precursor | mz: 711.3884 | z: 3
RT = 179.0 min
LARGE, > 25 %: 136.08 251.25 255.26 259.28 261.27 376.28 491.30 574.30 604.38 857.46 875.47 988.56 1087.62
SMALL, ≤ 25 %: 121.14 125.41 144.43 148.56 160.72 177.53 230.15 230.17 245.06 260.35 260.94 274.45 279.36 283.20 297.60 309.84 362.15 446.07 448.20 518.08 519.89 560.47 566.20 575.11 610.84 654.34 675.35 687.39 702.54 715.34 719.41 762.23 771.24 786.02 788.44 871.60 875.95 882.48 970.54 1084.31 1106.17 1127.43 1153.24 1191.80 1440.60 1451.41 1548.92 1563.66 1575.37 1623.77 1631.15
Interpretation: (tmt)-TQDLTSIVYYDIDK(tmt) (confidence 0.99)
Modifications: a TMT 6/10/11-plex tag on the N-terminus and a TMT 6/10/11-plex tag on K14
Formula: C91[13C]8H156N18[15N]2O31
Calculated monoisotopic mass: 2131.1454 Da
Precursor mass error: -1.0 ppm
Matched intensity: 44%
Backbone bonds with an ion: 11 of 13
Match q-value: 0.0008
Source protein: Collagen, type XVIII, alpha (MGAL_10B039461, A0A8B6F802)
Neutral mass: 2131.143 Da
Residues the ladder does not order: T1-D3
Ion assignments:
136.08,imm. Y
230.17,intact tag
376.28,y1
491.30,y2
574.30,b3
604.38,y3
687.39,b4
719.41,y4
788.44,b5
857.46,b6-H2O
875.47,b6
882.48,y5
970.54,b7-H2O
988.56,b7
1087.62,b8

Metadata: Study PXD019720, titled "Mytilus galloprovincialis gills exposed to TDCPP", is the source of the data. Sample origin: Mytilus galloprovincialis. Experimental condition: run type: fraction series; material: gills; mixed conditions: control, solvent control (acetone) and TDCPP 10 µg/L at 7 and 28 days; extract: high pH reversed-phase peptide fraction; fraction: fraction 4. Digestion: trypsin. The instrument used was LTQ Orbitrap Elite.